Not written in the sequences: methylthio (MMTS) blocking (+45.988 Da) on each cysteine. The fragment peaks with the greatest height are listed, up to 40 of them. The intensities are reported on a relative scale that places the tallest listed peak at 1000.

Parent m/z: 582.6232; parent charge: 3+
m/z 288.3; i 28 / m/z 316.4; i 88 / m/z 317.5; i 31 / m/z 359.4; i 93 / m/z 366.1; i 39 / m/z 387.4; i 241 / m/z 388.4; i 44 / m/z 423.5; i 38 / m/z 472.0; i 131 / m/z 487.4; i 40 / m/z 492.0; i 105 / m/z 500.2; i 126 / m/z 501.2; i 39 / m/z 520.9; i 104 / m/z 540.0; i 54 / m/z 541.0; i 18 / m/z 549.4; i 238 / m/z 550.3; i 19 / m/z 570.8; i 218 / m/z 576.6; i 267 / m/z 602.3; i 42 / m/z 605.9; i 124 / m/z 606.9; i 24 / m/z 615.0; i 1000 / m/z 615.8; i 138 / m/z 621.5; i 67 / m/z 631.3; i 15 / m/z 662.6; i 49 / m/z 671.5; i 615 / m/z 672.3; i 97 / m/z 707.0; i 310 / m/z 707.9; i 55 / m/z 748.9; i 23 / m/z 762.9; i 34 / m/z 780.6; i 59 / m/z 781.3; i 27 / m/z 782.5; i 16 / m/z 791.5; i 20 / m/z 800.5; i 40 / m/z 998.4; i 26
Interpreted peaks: y8^2+ at 423.5; y5 at 487.4; y9^2+ at 492.0; y14^3+ at 520.9; y10^2+ at 549.4; p-H2O^3+ at 576.6; y6 at 602.3; y11-H2O^2+ at 605.9; y11^2+ at 615.0; y12^2+ at 671.5; y13^2+ at 707.0; b14-H2O^2+ at 762.9; y14^2+ at 780.6; b15-H2O^2+ at 791.5; b9-H2O at 998.4
Top hit: EGFALMDHDKDGIIGK (prob. 99%)
Modifications: none; Molecular formula: C76H120N20O25S; Monoisotopic mass: 1744.8454 Da; Mass error: +1.3 ppm; Intensity explained: 64%; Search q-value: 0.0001; Protein match: EF-hand domain-containing protein (BEMITA_LOCUS13021, A0A9P0FA61); Residues: 69-84; Species: Bemisia tabaci; Measured neutral mass: 1744.848 Da

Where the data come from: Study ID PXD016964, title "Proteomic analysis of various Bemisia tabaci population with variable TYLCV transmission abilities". Organism of origin: Bemisia tabaci. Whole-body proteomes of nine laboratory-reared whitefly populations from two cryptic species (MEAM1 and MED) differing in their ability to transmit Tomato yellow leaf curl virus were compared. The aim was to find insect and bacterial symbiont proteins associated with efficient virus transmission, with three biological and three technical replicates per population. Sample details: material: whole adult insects; medium: cotton seedlings. The peptides come from proteins digested with trypsin. MS instrument: LTQ Orbitrap Velos. Fragment tolerance: 0.5 m/z.